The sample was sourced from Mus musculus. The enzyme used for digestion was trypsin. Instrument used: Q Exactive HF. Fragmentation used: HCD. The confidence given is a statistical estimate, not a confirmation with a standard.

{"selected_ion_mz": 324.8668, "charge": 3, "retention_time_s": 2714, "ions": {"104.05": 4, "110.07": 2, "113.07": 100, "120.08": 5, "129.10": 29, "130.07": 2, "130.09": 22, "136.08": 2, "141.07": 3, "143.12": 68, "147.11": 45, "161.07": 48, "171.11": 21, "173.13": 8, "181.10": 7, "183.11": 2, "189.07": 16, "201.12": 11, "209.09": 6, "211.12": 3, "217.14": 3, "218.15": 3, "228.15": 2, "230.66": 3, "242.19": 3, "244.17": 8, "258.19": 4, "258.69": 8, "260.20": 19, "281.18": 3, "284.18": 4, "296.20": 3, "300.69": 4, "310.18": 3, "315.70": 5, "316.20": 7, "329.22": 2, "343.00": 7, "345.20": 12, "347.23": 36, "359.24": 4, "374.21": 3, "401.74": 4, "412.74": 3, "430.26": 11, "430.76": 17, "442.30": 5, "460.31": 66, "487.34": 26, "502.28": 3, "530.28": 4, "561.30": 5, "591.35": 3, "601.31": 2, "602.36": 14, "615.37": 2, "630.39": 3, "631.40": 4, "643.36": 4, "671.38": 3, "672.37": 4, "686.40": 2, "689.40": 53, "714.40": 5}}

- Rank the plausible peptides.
  IGLSDARLK - near certain

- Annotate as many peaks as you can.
  143.12 a2, 689.40 y6, 147.11 y1, 129.10 y1-H2O, 487.34 y4, 130.09 y1-NH3, 171.11 b2, 260.20 y2, 602.36 y5, 345.20 y6^2, 430.26 y8^2, 244.17 y4^2, 401.74 y7^2, 672.37 y6-NH3, 242.19 y2-H2O, 671.38 y6-H2O